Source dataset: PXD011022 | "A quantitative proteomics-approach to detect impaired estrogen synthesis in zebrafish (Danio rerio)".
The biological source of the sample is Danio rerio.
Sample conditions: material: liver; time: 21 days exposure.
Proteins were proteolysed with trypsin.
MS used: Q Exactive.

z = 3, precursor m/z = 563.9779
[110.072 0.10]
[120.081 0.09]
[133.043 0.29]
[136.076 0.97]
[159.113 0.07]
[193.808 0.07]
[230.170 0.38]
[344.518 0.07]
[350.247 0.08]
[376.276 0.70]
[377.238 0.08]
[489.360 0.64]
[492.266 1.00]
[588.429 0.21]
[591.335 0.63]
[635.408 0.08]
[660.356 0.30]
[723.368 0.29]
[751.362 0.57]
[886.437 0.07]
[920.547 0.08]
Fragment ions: 376.276 y1, 489.360 y2, 588.429 y3, 377.238 b1, 492.266 b2, 591.335 b3, 751.362 b4, 723.368 a4, 120.081 immonium F, 133.043 immonium C(cam), 136.076 immonium Y, 230.170 intact tag
Candidates, best first:
* (+229.16)-FDVC(+57.02)YTSVLK(+229.16) (99%)
Calculated monoisotopic mass: 1688.9213 Da
Backbone bonds with an ion: 7 of 9
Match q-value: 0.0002
Measured neutral mass: 1688.912 Da
Residues whose order the peaks leave open: Y5-S7